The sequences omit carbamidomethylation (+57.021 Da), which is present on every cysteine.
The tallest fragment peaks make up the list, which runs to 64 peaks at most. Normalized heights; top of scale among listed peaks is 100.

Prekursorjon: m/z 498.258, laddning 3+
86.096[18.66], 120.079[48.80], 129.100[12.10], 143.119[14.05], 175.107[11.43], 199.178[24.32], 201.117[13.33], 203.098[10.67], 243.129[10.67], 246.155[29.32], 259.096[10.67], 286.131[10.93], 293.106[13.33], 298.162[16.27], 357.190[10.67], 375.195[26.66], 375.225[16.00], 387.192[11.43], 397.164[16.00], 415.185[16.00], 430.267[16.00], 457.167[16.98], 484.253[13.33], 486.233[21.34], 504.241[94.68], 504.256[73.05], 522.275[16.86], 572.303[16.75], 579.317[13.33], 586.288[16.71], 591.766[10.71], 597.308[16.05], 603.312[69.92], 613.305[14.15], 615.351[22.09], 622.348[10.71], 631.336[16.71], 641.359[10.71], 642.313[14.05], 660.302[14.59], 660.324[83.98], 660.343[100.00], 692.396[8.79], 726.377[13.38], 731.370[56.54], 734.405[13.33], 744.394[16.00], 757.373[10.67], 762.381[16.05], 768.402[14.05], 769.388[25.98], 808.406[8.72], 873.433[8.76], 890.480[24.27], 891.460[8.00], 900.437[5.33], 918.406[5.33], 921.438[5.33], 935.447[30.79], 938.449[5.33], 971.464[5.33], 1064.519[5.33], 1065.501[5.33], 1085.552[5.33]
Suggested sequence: TTLLEGFAGVEEAR 99%
PTMs: none
Chemical formula: C65H105N17O23
Protein's organism: Homo sapiens
Observed mass: 1491.752 Da
Stretches of unproven order: T1-L4, G6-F7, A13-R14
Annotation:
  504.24 y4
  660.32 y6
  603.31 y5
  731.37 y7
  120.08 imm(F)
  935.45 y9
  246.16 y2
  375.20 y3
  486.23 y4-H2O
  86.10 imm(L/I)
  586.29 y5-NH3
  744.39 b7-H2O
  642.31 y6-H2O
  175.11 a2
  357.19 y3-H2O
  1064.52 y10

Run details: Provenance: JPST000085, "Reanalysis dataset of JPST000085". Sample organism: Homo sapiens. Deep single-shot proteome profiling of a human induced pluripotent stem cell line using a two-meter monolithic silica C18 capillary column without prefractionation. There are no experimental groups; runs appear to be repeated analyses of three samples. Sample conditions: strain: 585A1 induced pluripotent stem cell line; material: cells. Protein digestion was performed with trypsin. MS instrument: TripleTOF 5600.